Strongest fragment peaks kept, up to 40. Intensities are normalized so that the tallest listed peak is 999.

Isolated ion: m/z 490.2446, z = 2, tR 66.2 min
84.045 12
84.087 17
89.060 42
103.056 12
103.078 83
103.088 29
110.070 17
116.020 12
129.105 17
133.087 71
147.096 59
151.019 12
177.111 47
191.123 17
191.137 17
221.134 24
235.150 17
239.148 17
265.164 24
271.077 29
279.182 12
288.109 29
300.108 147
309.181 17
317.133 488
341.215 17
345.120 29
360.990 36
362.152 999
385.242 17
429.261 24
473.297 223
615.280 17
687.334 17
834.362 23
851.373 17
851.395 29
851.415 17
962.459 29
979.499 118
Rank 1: KQENDAFK
Estimated confidence: probable, 90%
PTMs: none
Calculated monoisotopic mass: 978.4771 Da
Matched intensity: 4%
Bond coverage: 2 of 7
Protein: SPOR domain-containing protein (F7218_00255, A0A7K1NY59)
Precursor neutral mass: 978.475 Da
Residues the ladder does not order: Q2-D5, A6-K8
Fragment annotation: 84.05 = immonium E-H2O, 129.11 = y1-H2O, 239.15 = b2-H2O, 615.28 = b5, 834.36 = y7-NH3, 851.40 = y7

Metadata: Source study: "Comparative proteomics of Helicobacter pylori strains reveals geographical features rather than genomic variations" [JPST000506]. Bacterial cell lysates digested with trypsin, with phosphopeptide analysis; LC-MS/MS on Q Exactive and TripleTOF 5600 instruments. Sample conditions: organism: Helicobacter pylori. Proteins were subjected to digestion with trypsin.